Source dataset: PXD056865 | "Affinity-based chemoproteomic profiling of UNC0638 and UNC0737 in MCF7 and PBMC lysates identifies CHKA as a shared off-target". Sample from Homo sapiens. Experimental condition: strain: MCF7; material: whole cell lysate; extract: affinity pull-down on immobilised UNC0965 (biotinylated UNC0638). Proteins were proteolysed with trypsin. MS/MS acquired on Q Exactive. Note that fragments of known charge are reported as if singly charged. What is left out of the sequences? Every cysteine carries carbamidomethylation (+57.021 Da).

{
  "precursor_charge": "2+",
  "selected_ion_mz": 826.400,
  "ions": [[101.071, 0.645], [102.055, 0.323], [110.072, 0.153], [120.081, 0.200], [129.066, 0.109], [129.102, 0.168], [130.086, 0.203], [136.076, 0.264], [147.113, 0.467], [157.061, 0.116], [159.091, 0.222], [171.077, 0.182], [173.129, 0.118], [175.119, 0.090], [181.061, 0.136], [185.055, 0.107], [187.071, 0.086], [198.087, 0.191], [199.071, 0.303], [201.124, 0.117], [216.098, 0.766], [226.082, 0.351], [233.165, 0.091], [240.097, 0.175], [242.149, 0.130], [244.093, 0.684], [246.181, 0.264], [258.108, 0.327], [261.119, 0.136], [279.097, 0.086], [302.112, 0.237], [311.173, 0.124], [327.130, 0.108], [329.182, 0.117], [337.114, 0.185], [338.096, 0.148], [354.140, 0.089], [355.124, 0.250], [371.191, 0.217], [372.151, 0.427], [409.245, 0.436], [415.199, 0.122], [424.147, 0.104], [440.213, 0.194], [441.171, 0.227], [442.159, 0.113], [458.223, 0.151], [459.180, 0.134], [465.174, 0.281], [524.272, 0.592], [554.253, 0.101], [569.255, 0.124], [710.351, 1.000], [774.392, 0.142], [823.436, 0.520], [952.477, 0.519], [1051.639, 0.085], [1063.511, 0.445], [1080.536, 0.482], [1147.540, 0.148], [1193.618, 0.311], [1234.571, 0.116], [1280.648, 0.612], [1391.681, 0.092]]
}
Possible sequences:
#1 NEQSLQEIWDYVK	99%
Modifications: none
Formula: C74H110N18O25
Monoisotopic mass: 1650.7890 Da
Share of listed intensity explained: 80%
Bond coverage: 11 of 12
Source protein: LINE-1 retrotransposable element ORF1 protein (L1RE1, Q9UN81)
Protein positions: 142-154
Species: Homo sapiens
Order not fixed by the main ion series: N1-E2
Marked peaks:
101.071 → Imm-Q
102.055 → Imm-E
129.102 → y1-H2O
130.086 → y1-NH3
136.076 → Imm-Y
147.113 → y1
159.091 → Imm-W
173.129 → SL-CO internal
201.124 → SL internal
216.098 → a2
226.082 → b2-H2O
240.097 → EQ-H2O internal
242.149 → LQ internal
244.093 → b2
246.181 → y2
258.108 → EQ internal
279.097 → DY internal
302.112 → WD internal
311.173 → QSL-H2O internal
329.182 → QSL internal
354.140 → b3-H2O
355.124 → b3-NH3
371.191 → LQE internal
372.151 → b3
409.245 → y3
415.199 → IWD internal
441.171 → b4-H2O
442.159 → b4-NH3
458.223 → EQSL internal
459.180 → b4
465.174 → WDY internal
524.272 → y4
554.253 → b5-H2O
710.351 → y5
823.436 → y6
952.477 → y7
1063.511 → y8-NH3
1080.536 → y8
1193.618 → y9
1280.648 → y10
1391.681 → y11-NH3